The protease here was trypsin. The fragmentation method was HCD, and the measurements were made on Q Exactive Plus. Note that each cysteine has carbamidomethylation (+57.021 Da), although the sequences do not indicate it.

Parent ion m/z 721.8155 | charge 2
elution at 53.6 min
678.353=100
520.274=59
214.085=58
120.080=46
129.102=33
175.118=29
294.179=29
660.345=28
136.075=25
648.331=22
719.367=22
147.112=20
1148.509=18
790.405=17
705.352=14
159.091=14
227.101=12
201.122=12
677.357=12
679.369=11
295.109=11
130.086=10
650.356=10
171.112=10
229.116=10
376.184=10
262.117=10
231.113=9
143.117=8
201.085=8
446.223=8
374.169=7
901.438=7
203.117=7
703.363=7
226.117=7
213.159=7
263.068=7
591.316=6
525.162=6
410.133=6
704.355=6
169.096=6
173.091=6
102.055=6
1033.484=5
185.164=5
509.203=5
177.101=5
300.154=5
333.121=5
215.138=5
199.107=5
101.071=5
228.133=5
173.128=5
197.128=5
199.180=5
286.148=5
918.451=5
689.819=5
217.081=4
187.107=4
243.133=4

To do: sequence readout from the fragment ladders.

Taking the precursor at m/z 721.8155 with its charge of 2+, we get a neutral mass of 1441.616 Da.

y series, C-terminal residue first, counted from water plus a proton (19.018):
y1 147.112: +128.094 = K
y2 294.179: +147.067 = F
y4 520.274: +226.095 = perhaps E + P (order unknown)
y5 591.316: +71.042 = A
y6 648.331: +57.015 = G
y7 719.367: +71.036 = A
y8 790.405: +71.038 = A
y9 918.451: +128.046 = Q
y10 1033.484: +115.033 = D
y11 1148.509: +115.025 = D
Interval from the last y ion to the full peptide (MH+): 294.11 = perhaps F + M(+15.99), or M + Y (order unknown)

b ions read from the N-terminal end; the starting point is a proton (1.007):
b2 295.109: +294.102 = perhaps F + M(+15.99), or M + Y (order unknown)
b3 410.133: +115.024 = D
b4 525.162: +115.029 = D

Reading, N- to C-terminus: (294.102 Da)DDQAAGA(226.095 Da)FK (unresolved stretches are given as masses).

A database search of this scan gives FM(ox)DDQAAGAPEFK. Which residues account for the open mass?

294.102 = FM(ox) (calculated 294.104)
226.095 = PE (calculated 226.095)
The whole peptide comes to 1441.618 Da, against 1441.616 measured.

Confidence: 99%
Fragment assignments: 147.11 is y1, 294.18 is y2, 520.27 is y4, 591.32 is y5, 648.33 is y6, 719.37 is y7, 790.41 is y8, 918.45 is y9, 1033.48 is y10, 1148.51 is y11, 295.11 is b2, 410.13 is b3, 525.16 is b4, 129.10 is y1-H2O, 130.09 is y1-NH3, 901.44 is y9-NH3, 231.11 is b2-CH4SO, 226.12 is internal GAP, 374.17 is internal PEF, 101.07 is immonium Q, 102.06 is immonium E, 120.08 is immonium F